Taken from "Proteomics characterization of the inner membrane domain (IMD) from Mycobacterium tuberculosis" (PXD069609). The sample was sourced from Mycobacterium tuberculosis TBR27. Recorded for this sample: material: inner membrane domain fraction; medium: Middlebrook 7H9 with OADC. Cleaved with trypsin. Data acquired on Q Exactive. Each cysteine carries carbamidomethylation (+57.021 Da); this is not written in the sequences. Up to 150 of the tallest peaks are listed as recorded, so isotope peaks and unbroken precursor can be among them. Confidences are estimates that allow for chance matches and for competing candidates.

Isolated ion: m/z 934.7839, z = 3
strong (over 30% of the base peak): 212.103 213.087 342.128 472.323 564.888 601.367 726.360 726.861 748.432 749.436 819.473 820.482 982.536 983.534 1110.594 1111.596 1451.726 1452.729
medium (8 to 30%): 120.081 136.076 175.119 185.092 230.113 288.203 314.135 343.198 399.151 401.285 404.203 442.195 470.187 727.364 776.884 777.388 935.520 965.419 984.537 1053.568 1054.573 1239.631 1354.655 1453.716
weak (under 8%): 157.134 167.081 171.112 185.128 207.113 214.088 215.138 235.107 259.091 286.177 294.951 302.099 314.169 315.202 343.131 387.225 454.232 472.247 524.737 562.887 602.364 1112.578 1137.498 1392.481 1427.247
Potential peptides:
1. ASALEESNYTAITPDEGAYAFEALLR [99%]
Theoretical neutral mass: 2801.3396 Da
Precursor error: -3.5 ppm
Intensity explained: 90%
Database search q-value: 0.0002
From protein: Phthioceranic/hydroxyphthioceranic acid synthase (pks2, P9WQE9)
Protein positions: 1964-1989
Protein's organism: Mycobacterium tuberculosis
Observed mass: 2801.330 Da
Stretches of unproven order: A1-A3, E6-Y9, T10-A11
Peak assignments:
- y1, 175.119
- y2, 288.203
- y3, 401.285
- y4, 472.323
- y5, 601.367
- y6, 748.432
- y7, 819.473
- y8, 982.536
- y9, 1053.568
- y10, 1110.594
- y11, 1239.631
- y12, 1354.655
- y13, 1451.726
- y13 2+, 726.360
- y14 2+, 776.884
- b3, 230.113
- b4, 343.198
- b5, 472.247
- b9, 965.419
- b11, 1137.498
- b3-H2O, 212.103
- b5-H2O, 454.232
- a4, 315.202
- internal AL-CO, 157.134
- internal PD-CO, 185.092
- internal AL, 185.128
- internal AY-CO, 207.113
- internal PD, 213.087
- internal IT, 215.138
- internal AY, 235.107
- internal EE, 259.091
- internal TAI, 286.177
- internal DEG, 302.099
- internal TPD, 314.135
- internal ALE, 314.169
- internal PDE, 342.128
- internal TAIT, 387.225
- internal PDEG, 399.151
- internal PDEGA, 470.187
- F immonium, 120.081
- Y immonium, 136.076
- internal PD isotope, 214.088
- internal PDE isotope, 343.131
- y5 isotope, 602.364
- y13 2+ isotope, 726.861
- y13 2+ 2nd isotope, 727.364
- y6 isotope, 749.436
- y14 2+ isotope, 777.388
- y7 isotope, 820.482
- y8 isotope, 983.534
- y8 2nd isotope, 984.537
- y10 isotope, 1111.596
- y13 isotope, 1452.729
- y13 2nd isotope, 1453.716